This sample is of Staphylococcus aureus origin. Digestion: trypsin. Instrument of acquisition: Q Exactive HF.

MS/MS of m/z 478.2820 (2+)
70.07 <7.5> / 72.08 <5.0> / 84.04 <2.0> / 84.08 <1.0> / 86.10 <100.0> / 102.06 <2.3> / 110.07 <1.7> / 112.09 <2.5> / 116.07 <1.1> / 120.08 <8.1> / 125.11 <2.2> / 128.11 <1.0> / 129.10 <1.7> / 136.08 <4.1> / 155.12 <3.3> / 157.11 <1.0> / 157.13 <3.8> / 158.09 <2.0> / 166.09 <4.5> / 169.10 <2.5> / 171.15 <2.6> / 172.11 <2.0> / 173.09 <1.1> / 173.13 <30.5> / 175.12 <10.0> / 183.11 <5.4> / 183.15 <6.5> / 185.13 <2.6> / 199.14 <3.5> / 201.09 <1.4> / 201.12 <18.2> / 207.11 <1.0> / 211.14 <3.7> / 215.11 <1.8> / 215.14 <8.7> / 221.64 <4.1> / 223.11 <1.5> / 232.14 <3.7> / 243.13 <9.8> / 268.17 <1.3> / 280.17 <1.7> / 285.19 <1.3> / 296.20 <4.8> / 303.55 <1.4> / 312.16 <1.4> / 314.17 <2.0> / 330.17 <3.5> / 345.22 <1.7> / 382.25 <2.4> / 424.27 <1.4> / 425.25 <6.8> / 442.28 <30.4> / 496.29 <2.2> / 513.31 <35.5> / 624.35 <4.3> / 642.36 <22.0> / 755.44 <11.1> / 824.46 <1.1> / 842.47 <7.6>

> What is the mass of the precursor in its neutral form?
It comes to 954.549 Da, via (m/z − 1.00728) × 2.

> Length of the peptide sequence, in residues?
9 residues in total.

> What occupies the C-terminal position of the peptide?
Residue: arginine (R).

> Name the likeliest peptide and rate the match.
LSLEAPIGR - almost certain, 99%

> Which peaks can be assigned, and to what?
175.12: y1; 232.14: y2; 345.22: y3; 442.28: y4; 221.64: y4²⁺; 513.31: y5; 642.36: y6; 755.44: y7; 842.47: y8; 201.12: b2; 157.11: y1-H2O; 158.09: y1-NH3; 215.11: y2-NH3; 424.27: y4-H2O; 425.25: y4-NH3; 624.35: y6-H2O; 824.46: y8-H2O; 183.11: b2-H2O; 296.20: b3-H2O; 173.13: a2; 169.10: int(AP); 173.09: int(EA-CO); 183.15: int(PI-CO); 201.09: int(EA); 211.14: int(PI); 215.14: int(LE-CO); 243.13: int(LE); 268.17: int(PIG); 312.16: int(SLE-H2O); 314.17: int(LEA); 330.17: int(SLE); 70.07: imm(P); 84.04: imm(E-H2O); 86.10: imm(L/I); 102.06: imm(E); 112.09: imm(R-NH3)

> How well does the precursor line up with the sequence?
m/z (calc) = 478.2822; error = -0.4 ppm.

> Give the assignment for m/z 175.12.
m/z 175.12 corresponds to y1, i.e. the last residue (R), charge 1+.